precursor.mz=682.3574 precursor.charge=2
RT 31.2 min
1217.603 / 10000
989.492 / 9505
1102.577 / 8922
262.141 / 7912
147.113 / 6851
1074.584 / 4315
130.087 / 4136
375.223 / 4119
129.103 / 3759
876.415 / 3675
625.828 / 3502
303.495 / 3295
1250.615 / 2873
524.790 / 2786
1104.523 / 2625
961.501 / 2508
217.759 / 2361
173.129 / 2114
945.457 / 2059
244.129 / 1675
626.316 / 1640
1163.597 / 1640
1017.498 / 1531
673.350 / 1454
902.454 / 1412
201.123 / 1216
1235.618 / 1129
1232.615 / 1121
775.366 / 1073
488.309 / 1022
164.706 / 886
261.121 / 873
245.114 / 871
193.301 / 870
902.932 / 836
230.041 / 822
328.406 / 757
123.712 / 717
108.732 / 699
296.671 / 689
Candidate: ISDSDRTTILDK
How sure: 0.99
Chemical formula: C56H98N16O23
Mass error: +0.9 ppm
Cleavages seen: 8 of 11
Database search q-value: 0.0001
Protein match: Heat shock 70 kDa protein cognate 4 (Hsc70-4, P11147)
Location: 562-573
Taxon: Drosophila melanogaster
Residues whose order the peaks leave open: S4-T7
Ion assignments: y1-H2O (129.103) | y1-NH3 (130.087) | y1 (147.113) | a2 (173.129) | b2 (201.123) | y2-H2O (244.129) | y2-NH3 (245.114) | y2 (262.141) | y3 (375.223) | y4 (488.309) | y9^2 (524.790) | precursor-H2O^2 (673.350) | b7 (775.366) | b8 (876.415) | a9 (961.501) | b9 (989.492) | a10 (1074.584) | b10 (1102.577) | y10 (1163.597) | b11 (1217.603) | y11-H2O (1232.615) | y11 (1250.615)

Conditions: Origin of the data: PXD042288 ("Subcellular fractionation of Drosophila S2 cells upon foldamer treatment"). Source organism: Drosophila melanogaster. Sample conditions: material: cultured cells; medium: Schneider's Drosophila medium; time: 48 h. Proteolytic enzyme: trypsin. Instrument and fragmentation method: Q Exactive HF, HCD.